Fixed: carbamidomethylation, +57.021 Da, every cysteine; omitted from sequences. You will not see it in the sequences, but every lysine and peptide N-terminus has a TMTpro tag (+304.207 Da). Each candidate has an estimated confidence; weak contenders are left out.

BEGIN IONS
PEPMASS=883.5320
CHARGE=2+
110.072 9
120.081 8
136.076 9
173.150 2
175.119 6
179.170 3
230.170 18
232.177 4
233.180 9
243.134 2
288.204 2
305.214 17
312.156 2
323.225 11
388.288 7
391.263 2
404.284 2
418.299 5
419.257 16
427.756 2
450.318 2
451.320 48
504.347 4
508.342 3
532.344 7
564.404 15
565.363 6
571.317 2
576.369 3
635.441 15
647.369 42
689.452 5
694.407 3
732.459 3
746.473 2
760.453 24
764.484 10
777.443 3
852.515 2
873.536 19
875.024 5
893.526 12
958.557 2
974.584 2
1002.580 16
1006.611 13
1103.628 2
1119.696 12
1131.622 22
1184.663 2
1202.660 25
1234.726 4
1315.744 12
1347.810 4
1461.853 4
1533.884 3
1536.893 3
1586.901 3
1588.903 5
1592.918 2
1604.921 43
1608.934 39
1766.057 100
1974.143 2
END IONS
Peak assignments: 451.320 y1 +K, 564.404 y2 +I, 635.441 y3 +A, 764.484 y4 +E, 893.526 y5 +E, 1006.611 y6 +L, 1119.696 y7 +I, 1234.726 y8 +D, 1347.810 y9 +L, 419.257 b1 +N, 532.344 b2 +L, 647.369 b3 +D, 760.453 b4 +I, 873.536 b5 +L, 1002.580 b6 +E, 1131.622 b7 +E, 1202.660 b8 +A, 1315.744 b9 +I, 746.473 y4-18, 391.263 a1, 504.347 a2, 732.459 a4, 974.584 a6, 1103.628 a7, 875.024 p-17^2, 1766.057 p, 243.134 LE internal, 305.214 tag ion
What it could be:
#1 NLDILEEAIK: 99%
Mods: only the fixed ones; Mass error: +0.7 ppm; Cleavages seen: 9 of 9

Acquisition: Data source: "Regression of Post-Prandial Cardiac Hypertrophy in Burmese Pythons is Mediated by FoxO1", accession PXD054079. The sample material stems from Python bivittatus. Sample details: material: heart ventricle tissue; mixed: pooled feeding timepoints (TMT multiplex). Digestion: trypsin. What were the spectra measured on? Q Exactive HF-X. Fragments with a clear isotope pattern were recalculated as singly charged ions.